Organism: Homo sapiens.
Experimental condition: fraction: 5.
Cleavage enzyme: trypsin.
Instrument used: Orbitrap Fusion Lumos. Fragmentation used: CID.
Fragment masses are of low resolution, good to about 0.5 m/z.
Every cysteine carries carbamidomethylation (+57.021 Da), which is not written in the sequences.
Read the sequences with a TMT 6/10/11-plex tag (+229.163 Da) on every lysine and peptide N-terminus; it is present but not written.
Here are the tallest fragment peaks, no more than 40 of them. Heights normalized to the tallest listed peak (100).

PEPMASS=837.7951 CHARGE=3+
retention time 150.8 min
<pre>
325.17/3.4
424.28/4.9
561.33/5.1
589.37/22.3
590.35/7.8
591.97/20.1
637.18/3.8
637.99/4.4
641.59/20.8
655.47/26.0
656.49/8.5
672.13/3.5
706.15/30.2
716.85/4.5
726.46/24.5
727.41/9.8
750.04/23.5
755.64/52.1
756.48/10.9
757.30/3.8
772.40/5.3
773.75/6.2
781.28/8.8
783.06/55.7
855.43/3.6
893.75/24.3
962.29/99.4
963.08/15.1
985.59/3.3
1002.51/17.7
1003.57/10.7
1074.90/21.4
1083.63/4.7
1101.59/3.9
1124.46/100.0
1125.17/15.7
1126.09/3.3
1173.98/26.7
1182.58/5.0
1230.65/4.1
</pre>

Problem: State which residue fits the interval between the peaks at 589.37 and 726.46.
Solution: The step is 137.09; histidine (H) has residue mass 137.06 and matches it.

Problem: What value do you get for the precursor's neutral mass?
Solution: The value is 2510.363 Da, the product of (m/z − 1.00728) and 3.

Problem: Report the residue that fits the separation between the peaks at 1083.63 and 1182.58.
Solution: The spacing comes out at 98.95. That corresponds to valine (V), residue mass 99.07.

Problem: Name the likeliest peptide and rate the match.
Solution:
#1 VQVVPESDVVEVYLHPGAVVF [99%]

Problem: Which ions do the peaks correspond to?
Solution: {"y6": 589.37, "y6 isotope": 590.35, "b9 2+": 591.97, "b10 2+": 641.59, "b4": 655.47, "b4 isotope": 656.49, "b11 2+": 706.15, "y7": 726.46, "y7 isotope": 727.41, "b12 2+": 755.64, "y14 2+": 772.40, "b14 2+": 893.75, "b15 2+": 962.29, "y9": 1002.51, "y9 isotope": 1003.57, "b18 2+": 1074.90, "b8": 1083.63, "y10": 1101.59, "b19 2+": 1124.46, "b20 2+": 1173.98, "b9": 1182.58, "y11": 1230.65}

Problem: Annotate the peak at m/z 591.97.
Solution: You are looking at b9 2+ at m/z 591.97, which corresponds to the first 9 residues (VQVVPESDV), charge 2+.

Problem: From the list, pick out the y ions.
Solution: y6, y7, y9, y10, y11 and y14.

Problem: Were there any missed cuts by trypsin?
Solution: There are none.

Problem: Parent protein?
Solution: Mitochondrial inner membrane m-AAA protease component paraplegin (SPG7, Q9UQ90), residues 183 to 203.